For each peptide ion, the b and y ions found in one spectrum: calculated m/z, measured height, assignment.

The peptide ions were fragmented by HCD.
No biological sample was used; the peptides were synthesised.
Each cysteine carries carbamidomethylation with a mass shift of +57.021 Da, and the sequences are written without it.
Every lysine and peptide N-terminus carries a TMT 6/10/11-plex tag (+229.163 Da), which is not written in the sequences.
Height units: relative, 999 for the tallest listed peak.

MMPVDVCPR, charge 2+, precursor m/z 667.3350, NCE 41
175.119 -- 130 (y1)
272.172 -- 200 (y2)
361.211 -- 559 (b1)
432.202 -- 90 (y3)
492.251 -- 539 (b2)
531.271 -- 999 (y4)
589.304 -- 30 (b3)
646.298 -- 80 (y5)
688.372 -- 100 (b4)
745.366 -- 30 (y6)
803.399 -- 749 (b5)
842.419 -- 280 (y7)
902.468 -- 80 (b6)
973.459 -- 150 (y8)
1062.498 -- 20 (b7)

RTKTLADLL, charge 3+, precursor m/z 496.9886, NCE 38
132.102 -- 387 (y1)
245.186 -- 97 (y2)
386.271 -- 64 (b1)
473.316 -- 64 (b4++)
487.319 -- 64 (b2)
529.858 -- 97 (b5++)
544.334 -- 258 (y5)
565.377 -- 97 (b6++)
622.890 -- 999 (b7++)
679.432 -- 32 (b8++)

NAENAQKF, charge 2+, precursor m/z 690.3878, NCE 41
344.213 -- 889 (b1)
415.250 -- 500 (b2)
523.344 -- 709 (y2)
544.293 -- 819 (b3)
607.848 -- 130 (b7++)
651.403 -- 370 (y3)
658.336 -- 999 (b4)
722.440 -- 360 (y4)
729.373 -- 679 (b5)
836.483 -- 390 (y5)
857.431 -- 609 (b6)
965.525 -- 200 (y6)
1036.562 -- 230 (y7)

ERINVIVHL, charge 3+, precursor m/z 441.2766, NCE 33
132.102 -- 40 (y1)
258.161 -- 20 (b2++)
269.161 -- 130 (y2)
368.229 -- 20 (y3)
371.724 -- 40 (b4++)
421.258 -- 220 (b5++)
477.800 -- 769 (b6++)
527.335 -- 999 (b7++)
595.864 -- 60 (b8++)
841.509 -- 40 (b5)
954.593 -- 90 (b6)
1053.662 -- 50 (b7)

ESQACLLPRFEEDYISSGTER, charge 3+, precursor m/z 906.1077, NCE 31
175.119 -- 333 (y1)
902.940 -- 999 (b13++)
912.442 -- 666 (y8)
1179.555 -- 333 (y20++)
1271.602 -- 333 (b20++)

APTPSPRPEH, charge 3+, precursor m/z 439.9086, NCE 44
156.077 -- 270 (y1)
285.119 -- 30 (y2)
301.207 -- 999 (b1)
318.167 -- 20 (y5++)
382.172 -- 110 (y3)
398.260 -- 60 (b2)
468.777 -- 20 (b7++)
499.308 -- 270 (b3)
538.273 -- 10 (y4)
635.326 -- 110 (y5)
722.358 -- 60 (y6)
819.411 -- 70 (y7)